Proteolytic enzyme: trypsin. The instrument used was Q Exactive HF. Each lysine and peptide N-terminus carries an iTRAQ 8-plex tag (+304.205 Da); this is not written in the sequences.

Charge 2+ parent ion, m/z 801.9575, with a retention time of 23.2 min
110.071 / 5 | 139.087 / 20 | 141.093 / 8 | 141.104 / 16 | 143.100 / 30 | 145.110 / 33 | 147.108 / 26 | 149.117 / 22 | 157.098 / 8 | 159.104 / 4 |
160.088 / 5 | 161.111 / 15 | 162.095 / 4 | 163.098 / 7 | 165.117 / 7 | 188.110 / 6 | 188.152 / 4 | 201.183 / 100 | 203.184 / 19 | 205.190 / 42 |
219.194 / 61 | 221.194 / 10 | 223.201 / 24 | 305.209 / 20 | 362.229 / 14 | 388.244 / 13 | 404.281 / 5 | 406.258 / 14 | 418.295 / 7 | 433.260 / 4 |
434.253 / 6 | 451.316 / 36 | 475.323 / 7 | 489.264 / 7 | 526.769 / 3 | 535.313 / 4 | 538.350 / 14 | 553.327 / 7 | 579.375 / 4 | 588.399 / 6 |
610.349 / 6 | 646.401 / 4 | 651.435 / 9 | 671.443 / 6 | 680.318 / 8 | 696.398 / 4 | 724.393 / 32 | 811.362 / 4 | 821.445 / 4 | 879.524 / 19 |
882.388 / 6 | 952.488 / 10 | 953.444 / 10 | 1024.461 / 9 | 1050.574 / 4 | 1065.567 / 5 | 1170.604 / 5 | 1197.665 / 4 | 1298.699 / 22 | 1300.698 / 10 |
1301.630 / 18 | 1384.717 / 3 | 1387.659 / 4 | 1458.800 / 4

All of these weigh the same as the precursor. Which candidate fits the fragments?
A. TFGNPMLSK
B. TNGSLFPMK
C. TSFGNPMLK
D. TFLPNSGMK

Choice A (TFGNPMLSK). A count of matched b and y ions gives 13 for A, 3 for B, 3 for C and 5 for D.

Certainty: 0.99
Ions assigned:
- whole tag, 305.209
- b1, 406.258
- y1, 451.316
- b2-H2O, 535.313
- y2, 538.350
- b2, 553.327
- b3, 610.349
- y3, 651.435
- a4, 696.398
- b4, 724.393
- b5, 821.445
- y5, 879.524
- b6, 952.488
- y7, 1050.574
- b7, 1065.567
- y8, 1197.665